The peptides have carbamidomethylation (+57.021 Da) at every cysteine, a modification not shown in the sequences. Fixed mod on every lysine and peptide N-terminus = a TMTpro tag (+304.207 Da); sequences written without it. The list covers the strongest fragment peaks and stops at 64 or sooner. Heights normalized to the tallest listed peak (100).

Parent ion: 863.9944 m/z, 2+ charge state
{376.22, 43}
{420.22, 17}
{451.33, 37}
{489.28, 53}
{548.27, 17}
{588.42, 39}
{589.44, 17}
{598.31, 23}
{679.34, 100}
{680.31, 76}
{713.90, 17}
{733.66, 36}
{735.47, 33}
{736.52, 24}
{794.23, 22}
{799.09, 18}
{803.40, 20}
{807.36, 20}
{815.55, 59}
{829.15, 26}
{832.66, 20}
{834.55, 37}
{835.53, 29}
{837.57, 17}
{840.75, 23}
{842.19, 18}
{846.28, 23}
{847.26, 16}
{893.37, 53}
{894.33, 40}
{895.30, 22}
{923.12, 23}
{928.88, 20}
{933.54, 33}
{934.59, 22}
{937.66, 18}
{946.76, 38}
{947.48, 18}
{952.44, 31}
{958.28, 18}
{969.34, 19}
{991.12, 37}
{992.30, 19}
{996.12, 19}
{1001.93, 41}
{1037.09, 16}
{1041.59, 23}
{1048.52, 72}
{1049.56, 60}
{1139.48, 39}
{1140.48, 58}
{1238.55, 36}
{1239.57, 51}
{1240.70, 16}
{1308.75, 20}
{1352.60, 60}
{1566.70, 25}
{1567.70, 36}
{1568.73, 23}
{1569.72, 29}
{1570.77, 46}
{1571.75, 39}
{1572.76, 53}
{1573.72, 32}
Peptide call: AIVFVVDSAAFQR (near certain)
Chemical formula: C74[13C]7H128N18[15N]2O21
Precursor mass error: +0.2 ppm
Intensity explained: 32%
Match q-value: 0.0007
Organism: Homo sapiens
Precursor neutral mass: 1725.974 Da
Peak annotations:
679.34 → y6
794.23 → y7
893.37 → y8
1139.48 → y10
1238.55 → y11
376.22 → b1
489.28 → b2
588.42 → b3
735.47 → b4
834.55 → b5
933.54 → b6
1048.52 → b7
589.44 → b3 13C
934.59 → b6 13C
1049.56 → b7 13C

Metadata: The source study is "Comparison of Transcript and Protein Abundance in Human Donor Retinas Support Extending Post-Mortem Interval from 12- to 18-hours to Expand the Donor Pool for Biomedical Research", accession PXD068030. The sample material stems from Homo sapiens. Experimental condition: material: retina (macular punch inferior to fovea); mixed in multiplex: post-mortem interval 12 h and 18 h, 7 donors; fraction: high pH fraction 31% acetonitrile. Proteins were digested with trypsin. Fragment spectra were generated by CID and measured on Orbitrap Eclipse. The fragment scans are low resolution (about ±0.5 m/z).